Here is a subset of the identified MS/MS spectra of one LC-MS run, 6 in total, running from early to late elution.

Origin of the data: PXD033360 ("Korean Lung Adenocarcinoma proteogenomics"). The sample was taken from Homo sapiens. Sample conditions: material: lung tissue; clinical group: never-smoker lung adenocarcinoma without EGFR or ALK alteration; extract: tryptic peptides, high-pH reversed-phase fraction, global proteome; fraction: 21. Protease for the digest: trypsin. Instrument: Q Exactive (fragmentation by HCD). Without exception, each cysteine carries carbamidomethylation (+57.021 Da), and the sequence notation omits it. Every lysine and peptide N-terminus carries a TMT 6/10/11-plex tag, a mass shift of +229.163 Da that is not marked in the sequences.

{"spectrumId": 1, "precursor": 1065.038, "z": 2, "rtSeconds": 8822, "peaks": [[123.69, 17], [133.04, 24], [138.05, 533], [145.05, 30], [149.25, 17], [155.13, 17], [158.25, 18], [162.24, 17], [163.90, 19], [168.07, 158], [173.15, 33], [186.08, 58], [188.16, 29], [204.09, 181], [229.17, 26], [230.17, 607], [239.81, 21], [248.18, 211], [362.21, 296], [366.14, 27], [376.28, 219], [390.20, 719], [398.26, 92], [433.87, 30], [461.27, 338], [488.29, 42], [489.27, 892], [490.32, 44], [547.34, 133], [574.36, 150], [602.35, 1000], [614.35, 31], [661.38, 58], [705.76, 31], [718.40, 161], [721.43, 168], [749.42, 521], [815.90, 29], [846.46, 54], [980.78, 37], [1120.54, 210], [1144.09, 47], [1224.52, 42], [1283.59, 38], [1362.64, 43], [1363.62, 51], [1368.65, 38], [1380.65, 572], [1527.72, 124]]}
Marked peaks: y1+ 376.28; y2+ 490.32; y3+ 547.34; y4+ 661.38; y5+ 718.40; y9+ 1120.54; y11+ 1380.65; y12+ 1527.72; b1+ 390.20; b2+ 489.27; b3+ 602.35; b4+ 749.42; y11-NH3+ 1363.62; a1+ 362.21; a2+ 461.27; a3+ 574.36; a4+ 721.43; imm. C(cam) 133.04; intact tag 230.17
Potential peptides:
* CVLFPYGGCQGNGNK (confidence 99%)
Calculated monoisotopic mass: 2128.0600 Da
Matched intensity: 76%
Taxon: Homo sapiens
Observed mass: 2128.061 Da

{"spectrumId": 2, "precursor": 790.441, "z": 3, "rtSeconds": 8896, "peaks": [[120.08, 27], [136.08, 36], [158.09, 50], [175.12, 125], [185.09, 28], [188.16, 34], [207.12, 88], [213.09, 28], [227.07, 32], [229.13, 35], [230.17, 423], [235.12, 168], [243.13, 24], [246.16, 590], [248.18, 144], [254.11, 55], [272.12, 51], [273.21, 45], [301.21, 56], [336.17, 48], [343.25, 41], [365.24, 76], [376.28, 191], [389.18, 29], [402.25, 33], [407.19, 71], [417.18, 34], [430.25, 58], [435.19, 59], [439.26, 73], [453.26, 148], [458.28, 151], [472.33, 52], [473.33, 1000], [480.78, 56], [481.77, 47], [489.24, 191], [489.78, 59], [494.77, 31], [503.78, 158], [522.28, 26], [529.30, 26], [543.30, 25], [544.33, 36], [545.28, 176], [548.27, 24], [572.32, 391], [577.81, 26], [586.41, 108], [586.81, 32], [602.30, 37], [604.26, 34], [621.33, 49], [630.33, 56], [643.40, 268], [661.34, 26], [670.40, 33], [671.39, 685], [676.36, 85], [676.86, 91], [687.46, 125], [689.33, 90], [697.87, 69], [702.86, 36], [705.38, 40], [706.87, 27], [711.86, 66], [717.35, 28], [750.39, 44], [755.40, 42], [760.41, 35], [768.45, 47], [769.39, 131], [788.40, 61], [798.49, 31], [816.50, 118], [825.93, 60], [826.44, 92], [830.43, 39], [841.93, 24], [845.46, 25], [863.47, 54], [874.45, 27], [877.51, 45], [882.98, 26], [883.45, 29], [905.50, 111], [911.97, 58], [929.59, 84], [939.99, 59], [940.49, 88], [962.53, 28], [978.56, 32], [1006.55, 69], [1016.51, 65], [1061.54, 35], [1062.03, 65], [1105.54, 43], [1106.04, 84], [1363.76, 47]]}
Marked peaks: y1+ 376.28; y2+ 473.33; y3+ 586.41; y4+ 687.46; y5+ 816.50; y6+ 929.59; y10+ 1363.76; y16+++ 676.36; b1+ 343.25; b2+ 458.28; b3+ 572.32; b4+ 671.39; b5+ 768.45; b6+ 905.50; b6++ 453.26; b7+ 1006.55; b7++ 503.78; b13++ 841.93; y5-H2O+ 798.49; b7-H2O++ 494.77; b8-H2O++ 543.30; b9-H2O++ 586.81; b10-H2O++ 630.33; b11-H2O++ 711.86; b14-H2O++ 883.45; b15-H2O++ 939.99; b15-NH3++ 940.49; a3+ 544.33; a4+ 643.40; a6+ 877.51; a7+ 978.56; internal PS 185.09; internal PH-CO 207.12; internal PH 235.12; internal IE 243.13; internal PSS-H2O 254.11; internal PSS 272.12; internal PHT 336.17; internal PSSY 435.19; internal PSSYI 548.27; imm. Y 136.08; intact tag 230.17
Potential peptides:
* LDNVPHTPSSYIETLPK (confidence 99%)
Calculated monoisotopic mass: 2368.3044 Da
Matched intensity: 59%
Taxon: Homo sapiens
Observed mass: 2368.301 Da

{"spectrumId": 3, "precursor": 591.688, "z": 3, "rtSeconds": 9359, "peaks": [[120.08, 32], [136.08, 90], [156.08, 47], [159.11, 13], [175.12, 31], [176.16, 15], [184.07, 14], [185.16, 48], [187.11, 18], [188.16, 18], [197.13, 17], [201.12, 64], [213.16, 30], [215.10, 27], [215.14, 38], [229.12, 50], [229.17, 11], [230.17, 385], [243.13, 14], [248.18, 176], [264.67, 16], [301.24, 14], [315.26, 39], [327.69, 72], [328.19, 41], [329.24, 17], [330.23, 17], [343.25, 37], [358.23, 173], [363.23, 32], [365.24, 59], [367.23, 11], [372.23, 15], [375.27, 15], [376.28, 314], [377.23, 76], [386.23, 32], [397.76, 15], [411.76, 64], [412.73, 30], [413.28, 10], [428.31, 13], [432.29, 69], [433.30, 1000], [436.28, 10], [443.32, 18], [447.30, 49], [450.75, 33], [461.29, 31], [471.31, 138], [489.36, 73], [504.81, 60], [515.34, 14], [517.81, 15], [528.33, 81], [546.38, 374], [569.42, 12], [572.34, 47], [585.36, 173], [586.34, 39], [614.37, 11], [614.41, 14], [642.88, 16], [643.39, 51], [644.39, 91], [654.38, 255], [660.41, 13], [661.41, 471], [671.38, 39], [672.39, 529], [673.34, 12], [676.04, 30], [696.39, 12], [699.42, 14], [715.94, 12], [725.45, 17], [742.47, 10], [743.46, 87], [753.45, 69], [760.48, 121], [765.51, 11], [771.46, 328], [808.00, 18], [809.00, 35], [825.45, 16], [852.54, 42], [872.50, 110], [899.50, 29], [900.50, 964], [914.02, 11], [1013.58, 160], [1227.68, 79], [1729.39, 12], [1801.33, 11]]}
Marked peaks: y1+ 376.28; y2+ 433.30; y3+ 546.38; y4+ 661.41; y5+ 760.48; b1+ 358.23; b2+ 471.31; b3+ 528.33; b4+ 585.36; b5+ 672.39; b6+ 771.46; b7+ 900.50; b8+ 1013.58; b10+ 1227.68; y5-H2O+ 742.47; y9-NH3++ 586.34; y10-H2O++ 614.37; b5-H2O+ 654.38; b6-H2O+ 753.45; a1+ 330.23; a2+ 443.32; a5+ 644.39; a6+ 743.46; a7+ 872.50; internal SV-CO 159.11; internal LV-CO 185.16; internal SV 187.11; internal VE-CO 201.12; internal LV 213.16; internal VD 215.10; internal EL-CO 215.14; internal VE 229.12; internal EL 243.13; internal LVD 328.19; intact tag 230.17
Potential peptides:
* QLGGSVELVDIGK (confidence 99%)
Calculated monoisotopic mass: 1772.0449 Da
Matched intensity: 77%
Taxon: Homo sapiens
Observed mass: 1772.042 Da

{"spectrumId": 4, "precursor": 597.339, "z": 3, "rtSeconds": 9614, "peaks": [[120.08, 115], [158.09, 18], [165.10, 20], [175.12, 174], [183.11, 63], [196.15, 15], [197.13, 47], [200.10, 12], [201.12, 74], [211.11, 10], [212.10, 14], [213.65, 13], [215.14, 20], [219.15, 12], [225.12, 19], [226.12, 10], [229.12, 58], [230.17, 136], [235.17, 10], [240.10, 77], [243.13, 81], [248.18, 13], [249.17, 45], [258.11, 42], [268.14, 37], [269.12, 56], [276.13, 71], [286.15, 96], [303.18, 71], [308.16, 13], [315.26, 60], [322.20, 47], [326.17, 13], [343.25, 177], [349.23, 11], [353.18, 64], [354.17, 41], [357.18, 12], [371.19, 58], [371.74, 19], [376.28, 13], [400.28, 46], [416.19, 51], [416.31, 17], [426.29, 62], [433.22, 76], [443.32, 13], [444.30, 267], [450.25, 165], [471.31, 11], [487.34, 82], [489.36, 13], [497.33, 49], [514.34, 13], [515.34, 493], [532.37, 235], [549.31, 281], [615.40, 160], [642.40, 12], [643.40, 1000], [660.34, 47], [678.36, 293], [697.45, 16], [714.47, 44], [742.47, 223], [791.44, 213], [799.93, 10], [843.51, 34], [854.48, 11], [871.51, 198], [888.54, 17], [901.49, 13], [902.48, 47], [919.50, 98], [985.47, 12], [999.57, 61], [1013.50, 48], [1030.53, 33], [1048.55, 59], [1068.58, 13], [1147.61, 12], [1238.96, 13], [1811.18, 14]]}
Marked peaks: y1+ 175.12; y2+ 303.18; y3+ 450.25; y4+ 549.31; y5+ 678.36; y6+ 791.44; y7+ 919.50; y8+ 1048.55; y9+ 1147.61; b1+ 343.25; b2+ 444.30; b3+ 515.34; b4+ 643.40; b5+ 742.47; b6+ 871.51; b7+ 999.57; y1-NH3+ 158.09; y2-NH3+ 286.15; y3-NH3+ 433.22; y5-H2O+ 660.34; y7-H2O+ 901.49; y7-NH3+ 902.48; y8-H2O+ 1030.53; b2-H2O+ 426.29; b3-H2O+ 497.33; b6-NH3+ 854.48; a1+ 315.26; a2+ 416.31; a3+ 487.34; a4+ 615.40; a5+ 714.47; a6+ 843.51; internal AQ 200.10; internal VE-CO 201.12; internal VE-H2O 211.11; internal LE-CO 215.14; internal LE-H2O 225.12; internal VE 229.12; internal EQ-H2O 240.10; internal LE 243.13; internal EQ 258.11; internal FQ 276.13; internal EQL-H2O 353.18; internal QVE 357.18; internal EQL 371.19; imm. F 120.08; intact tag 230.17
Potential peptides:
* LTAQVEQLEVFQR (confidence 99%)
Calculated monoisotopic mass: 1788.9937 Da
Matched intensity: 84%
Taxon: Homo sapiens
Observed mass: 1788.995 Da

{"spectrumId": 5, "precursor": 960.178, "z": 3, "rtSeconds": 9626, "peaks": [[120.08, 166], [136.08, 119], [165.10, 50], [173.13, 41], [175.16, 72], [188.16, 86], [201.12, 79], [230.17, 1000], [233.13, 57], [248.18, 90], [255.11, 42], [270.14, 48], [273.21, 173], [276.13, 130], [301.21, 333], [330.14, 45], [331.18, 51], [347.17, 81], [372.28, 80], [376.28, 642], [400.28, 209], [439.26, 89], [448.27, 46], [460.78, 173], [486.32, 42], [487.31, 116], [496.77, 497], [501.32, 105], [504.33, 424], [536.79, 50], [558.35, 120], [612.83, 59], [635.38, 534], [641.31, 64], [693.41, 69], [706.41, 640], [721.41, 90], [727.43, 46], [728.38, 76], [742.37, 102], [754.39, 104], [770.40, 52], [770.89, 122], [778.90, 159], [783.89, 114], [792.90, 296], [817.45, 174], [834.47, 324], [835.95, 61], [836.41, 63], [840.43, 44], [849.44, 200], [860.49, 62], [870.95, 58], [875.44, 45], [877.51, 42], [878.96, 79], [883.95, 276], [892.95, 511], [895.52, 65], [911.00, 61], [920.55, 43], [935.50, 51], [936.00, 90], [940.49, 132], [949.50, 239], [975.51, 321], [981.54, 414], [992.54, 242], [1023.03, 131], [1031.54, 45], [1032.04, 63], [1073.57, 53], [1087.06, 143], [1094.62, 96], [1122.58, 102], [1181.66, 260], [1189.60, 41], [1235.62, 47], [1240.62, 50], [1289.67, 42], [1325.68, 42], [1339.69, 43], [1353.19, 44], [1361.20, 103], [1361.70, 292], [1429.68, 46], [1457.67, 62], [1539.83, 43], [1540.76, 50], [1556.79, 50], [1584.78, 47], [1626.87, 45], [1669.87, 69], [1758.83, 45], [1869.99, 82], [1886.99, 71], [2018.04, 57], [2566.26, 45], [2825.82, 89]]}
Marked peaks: y1+ 376.28; y2+ 504.33; y3+ 635.38; y4+ 706.41; y5+ 834.47; y6+ 981.54; y7+ 1094.62; y8+ 1181.66; y12+ 1539.83; y13+ 1626.87; y15+ 1886.99; y19++ 1189.60; y21++ 1289.67; b1+ 301.21; b2+ 400.28; b3+ 501.32; b4+ 558.35; b5+ 721.41; b6+ 877.51; b6++ 439.26; b7+ 992.54; b7++ 496.77; b10+ 1339.69; b12++ 742.37; b13+ 1584.78; b13++ 792.90; b14++ 849.44; b15++ 892.95; b16++ 949.50; b17++ 1023.03; b18++ 1087.06; b19++ 1122.58; y2-H2O+ 486.32; y2-NH3+ 487.31; y5-NH3+ 817.45; b6-NH3+ 860.49; b7-NH3+ 975.51; b8-NH3++ 536.79; b9-NH3+ 1235.62; b13-H2O++ 783.89; b14-H2O++ 840.43; b15-H2O++ 883.95; b16-H2O++ 940.49; a1+ 273.21; a2+ 372.28; a5+ 693.41; a13+ 1556.79; internal VT-CO 173.13; internal VT 201.12; internal FQ 276.13; internal FQA 347.17; imm. F 120.08; imm. Y 136.08; intact tag 230.17
Potential peptides:
* AVTGYRDPYSGSTISLFQAMQK (confidence 99%)
Calculated monoisotopic mass: 2877.5101 Da
Matched intensity: 76%
Taxon: Homo sapiens
Observed mass: 2877.512 Da

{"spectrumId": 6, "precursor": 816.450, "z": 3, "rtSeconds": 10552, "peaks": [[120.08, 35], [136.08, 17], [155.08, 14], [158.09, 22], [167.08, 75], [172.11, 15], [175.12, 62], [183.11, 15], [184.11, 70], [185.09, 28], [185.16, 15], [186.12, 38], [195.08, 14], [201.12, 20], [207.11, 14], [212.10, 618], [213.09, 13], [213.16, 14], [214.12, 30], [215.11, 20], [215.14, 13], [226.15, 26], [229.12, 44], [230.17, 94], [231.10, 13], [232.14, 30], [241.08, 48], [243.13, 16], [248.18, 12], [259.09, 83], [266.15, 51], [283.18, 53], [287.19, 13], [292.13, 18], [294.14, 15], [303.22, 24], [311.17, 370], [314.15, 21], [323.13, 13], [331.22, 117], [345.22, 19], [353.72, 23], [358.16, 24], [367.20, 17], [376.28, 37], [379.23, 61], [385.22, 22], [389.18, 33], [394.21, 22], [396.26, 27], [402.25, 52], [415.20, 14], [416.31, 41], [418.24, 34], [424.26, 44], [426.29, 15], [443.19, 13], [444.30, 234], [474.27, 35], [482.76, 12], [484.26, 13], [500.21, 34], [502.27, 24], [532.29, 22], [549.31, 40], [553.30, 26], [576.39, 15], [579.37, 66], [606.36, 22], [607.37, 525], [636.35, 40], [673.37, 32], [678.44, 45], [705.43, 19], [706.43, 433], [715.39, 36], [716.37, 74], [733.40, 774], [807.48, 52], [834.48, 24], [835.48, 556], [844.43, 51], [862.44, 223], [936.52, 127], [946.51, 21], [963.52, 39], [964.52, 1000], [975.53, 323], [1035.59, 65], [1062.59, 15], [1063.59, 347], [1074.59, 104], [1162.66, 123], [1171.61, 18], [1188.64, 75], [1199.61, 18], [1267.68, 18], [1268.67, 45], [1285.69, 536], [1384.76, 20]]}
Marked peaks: y1+ 175.12; y2+ 232.14; y3+ 345.22; y4+ 402.25; y5+ 549.31; y6+ 636.35; y7+ 733.40; y7++ 367.20; y8+ 862.44; y9+ 975.53; y10+ 1074.59; y11+ 1188.64; y12+ 1285.69; y13+ 1384.76; b1+ 331.22; b2+ 444.30; b3+ 607.37; b4+ 706.43; b5+ 835.48; b6+ 964.52; b7+ 1063.59; b8+ 1162.66; y1-NH3+ 158.09; y2-NH3+ 215.11; y4-NH3+ 385.22; y5-NH3+ 532.29; y7-H2O+ 715.39; y7-NH3+ 716.37; y8-H2O+ 844.43; y11-NH3+ 1171.61; y12-H2O+ 1267.68; y12-NH3+ 1268.67; b2-H2O+ 426.29; b6-H2O+ 946.51; a1+ 303.22; a2+ 416.31; a3+ 579.37; a4+ 678.44; a5+ 807.48; a6+ 936.52; a7+ 1035.59; internal PS-H2O 167.08; internal PN-CO 184.11; internal PS 185.09; internal VI-CO 185.16; internal NV-CO 186.12; internal VE-CO 201.12; internal PN 212.10; internal VI 213.16; internal NV 214.12; internal IE-CO 215.14; internal VE 229.12; internal EE-CO 231.10; internal EE-H2O 241.08; internal IE 243.13; internal EE 259.09; internal SFG 292.13; internal VPN 311.17; internal VEE 358.16; internal PSFG 389.18; internal PNVI 424.26; internal PSFGL 502.27; internal PNVIE 553.30; imm. F 120.08; imm. Y 136.08; intact tag 230.17
Potential peptides:
* TLYVEEVVPNVIEPSFGLGR (confidence 99%)
Calculated monoisotopic mass: 2446.3311 Da
Matched intensity: 91%
Taxon: Homo sapiens
Observed mass: 2446.328 Da